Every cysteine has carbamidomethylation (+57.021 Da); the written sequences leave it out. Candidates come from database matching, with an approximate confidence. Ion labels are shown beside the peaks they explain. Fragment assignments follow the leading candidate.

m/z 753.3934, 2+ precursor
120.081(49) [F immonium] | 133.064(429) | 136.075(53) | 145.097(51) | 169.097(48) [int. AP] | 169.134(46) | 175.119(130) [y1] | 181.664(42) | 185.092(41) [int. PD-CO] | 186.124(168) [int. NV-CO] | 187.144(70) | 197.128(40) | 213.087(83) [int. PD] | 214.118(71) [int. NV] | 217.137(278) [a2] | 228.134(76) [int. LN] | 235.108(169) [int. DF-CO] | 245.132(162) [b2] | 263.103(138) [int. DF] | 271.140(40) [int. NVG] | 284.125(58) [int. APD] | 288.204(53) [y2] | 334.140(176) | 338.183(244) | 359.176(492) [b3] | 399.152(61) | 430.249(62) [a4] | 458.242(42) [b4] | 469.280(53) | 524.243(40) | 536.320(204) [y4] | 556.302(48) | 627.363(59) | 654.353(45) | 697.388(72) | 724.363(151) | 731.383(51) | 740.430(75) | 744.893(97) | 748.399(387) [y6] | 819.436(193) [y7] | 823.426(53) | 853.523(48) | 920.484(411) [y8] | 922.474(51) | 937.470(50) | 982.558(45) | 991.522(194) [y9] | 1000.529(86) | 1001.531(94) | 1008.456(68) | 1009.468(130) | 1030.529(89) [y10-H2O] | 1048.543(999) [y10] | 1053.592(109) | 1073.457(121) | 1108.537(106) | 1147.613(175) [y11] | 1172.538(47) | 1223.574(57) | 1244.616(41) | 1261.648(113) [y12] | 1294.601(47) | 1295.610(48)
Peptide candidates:
1. MLNVGATAPDFTLR 0.99
Mods: none
Elemental formula: C66H108N18O20S
Precursor error: +1.0 ppm
Explained intensity: 61%
Bonds covered: 10 of 13
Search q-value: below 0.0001
Protein match: Alkyl hydroperoxide reductase E (ahpE, P9WIE3)
Residues: 1-14
Probably mixed in: LPGSVAEILASPAGPK, 2+, precursor 753.93. Ions: y5 469.280, y8 740.430, y10 982.558, y11 1053.592

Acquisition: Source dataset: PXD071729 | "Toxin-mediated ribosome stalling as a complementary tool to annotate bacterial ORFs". The sample was obtained from Mycobacterium tuberculosis H37Rv. Digested with trypsin. Measurements were performed with Orbitrap Eclipse as the instrument.